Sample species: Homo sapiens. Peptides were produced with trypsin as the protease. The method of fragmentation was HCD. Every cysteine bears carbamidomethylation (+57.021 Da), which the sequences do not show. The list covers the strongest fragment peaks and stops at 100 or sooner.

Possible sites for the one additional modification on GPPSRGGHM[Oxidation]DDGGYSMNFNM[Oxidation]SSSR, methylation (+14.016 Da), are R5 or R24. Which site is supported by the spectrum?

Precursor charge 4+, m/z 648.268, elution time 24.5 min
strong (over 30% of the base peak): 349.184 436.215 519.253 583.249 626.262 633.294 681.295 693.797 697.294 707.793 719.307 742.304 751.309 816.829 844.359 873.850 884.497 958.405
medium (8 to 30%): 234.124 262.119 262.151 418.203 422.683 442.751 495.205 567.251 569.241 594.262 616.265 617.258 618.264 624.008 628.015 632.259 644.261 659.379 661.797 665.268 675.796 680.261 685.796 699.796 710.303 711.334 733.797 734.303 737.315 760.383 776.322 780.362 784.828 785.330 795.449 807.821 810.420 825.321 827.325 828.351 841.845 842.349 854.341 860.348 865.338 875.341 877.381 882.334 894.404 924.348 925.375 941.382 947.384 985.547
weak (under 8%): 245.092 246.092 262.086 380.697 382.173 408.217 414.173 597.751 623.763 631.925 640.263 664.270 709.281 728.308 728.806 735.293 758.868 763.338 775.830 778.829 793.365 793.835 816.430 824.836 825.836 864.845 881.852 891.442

A fit to y4+ at 436.215, y6+ at 697.294 and b14++ at 707.793 is obtained with R5 and not with R24. The position is R5, as in GPPSR[Methyl]GGHM[Oxidation]DDGGYSMNFNM[Oxidation]SSSR.

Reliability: 0.99
Fragment annotation: 234.124 = b3-H2O+ | 246.092 = int(MN) | 262.086 = int(NM[Oxidation]) | 262.119 = int(NF) | 262.151 = y2+ | 349.184 = y3+ | 380.697 = b8++ | 414.173 = y7-NH3++ | 418.203 = y4-H2O+ | 422.683 = y7++ | 436.215 = y4+ | 519.253 = y5-CH4SO+ | 569.241 = b11++ | 583.249 = y5+ | 597.751 = b12++ | 617.258 = b13-H2O++ | 626.262 = b13++ | 631.925 = b18+++ | 633.294 = y6-CH4SO+ | 680.261 = y6-NH3+ | 697.294 = y6+ | 707.793 = b14++ | 742.304 = b15-H2O++ | 751.309 = b15++ | 760.383 = b8+ | 780.362 = y7-CH4SO+ | 807.821 = b16-H2O++ | 816.829 = b16++ | 844.359 = y7+ | 864.845 = b17-H2O++ | 865.338 = b17-NH3++ | 873.850 = b17++ | 894.404 = y8-CH4SO+ | 941.382 = y8-NH3+ | 947.384 = b18++ | 958.405 = y8+